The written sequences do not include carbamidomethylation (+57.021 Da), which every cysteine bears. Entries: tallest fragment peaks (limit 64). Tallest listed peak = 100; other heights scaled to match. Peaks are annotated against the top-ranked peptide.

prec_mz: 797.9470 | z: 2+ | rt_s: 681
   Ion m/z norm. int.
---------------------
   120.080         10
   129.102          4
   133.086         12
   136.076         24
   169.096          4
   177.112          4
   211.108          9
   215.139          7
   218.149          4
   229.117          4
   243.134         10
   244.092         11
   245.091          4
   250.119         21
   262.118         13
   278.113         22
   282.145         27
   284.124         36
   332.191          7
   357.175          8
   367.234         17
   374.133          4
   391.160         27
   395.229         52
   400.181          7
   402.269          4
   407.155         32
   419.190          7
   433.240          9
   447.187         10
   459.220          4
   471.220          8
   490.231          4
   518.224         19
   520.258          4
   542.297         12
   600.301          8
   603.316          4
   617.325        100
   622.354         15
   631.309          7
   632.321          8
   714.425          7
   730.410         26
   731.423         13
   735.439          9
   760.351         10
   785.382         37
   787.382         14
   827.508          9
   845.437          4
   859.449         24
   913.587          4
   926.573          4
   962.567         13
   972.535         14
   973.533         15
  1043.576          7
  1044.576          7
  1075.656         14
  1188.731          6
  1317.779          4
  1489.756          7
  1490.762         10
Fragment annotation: 218.15 [y2 +AK] | 402.27 [y4 +AL] | 622.35 [y6 +GY] | 735.44 [y7 +I] | 962.57 [y9 +NL] | 1075.66 [y10 +L] | 1188.73 [y11 +I] | 1317.78 [y12 +E] | 278.11 [b2 +NY] | 407.16 [b3 +E] | 973.53 [b8] | 129.10 [y1-H2O] | 250.12 [a2] | 136.08 [immonium Y]
First choice: NYEILNLIGYALAK
Confidence: 99%
PTMs: none; Monoisotopic mass: 1593.8766 Da; Intensity explained: 22%; Backbone bonds with an ion: 8 of 13; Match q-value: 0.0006; Residues whose order the peaks leave open: N1-Y2, N6-L7, G9-Y10, A11-L12, A13-K14

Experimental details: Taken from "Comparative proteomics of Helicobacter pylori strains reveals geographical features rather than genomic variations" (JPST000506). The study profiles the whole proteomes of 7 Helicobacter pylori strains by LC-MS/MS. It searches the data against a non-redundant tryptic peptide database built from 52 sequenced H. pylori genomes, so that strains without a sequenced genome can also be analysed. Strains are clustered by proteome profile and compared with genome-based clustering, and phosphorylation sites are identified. Digestion protease: trypsin.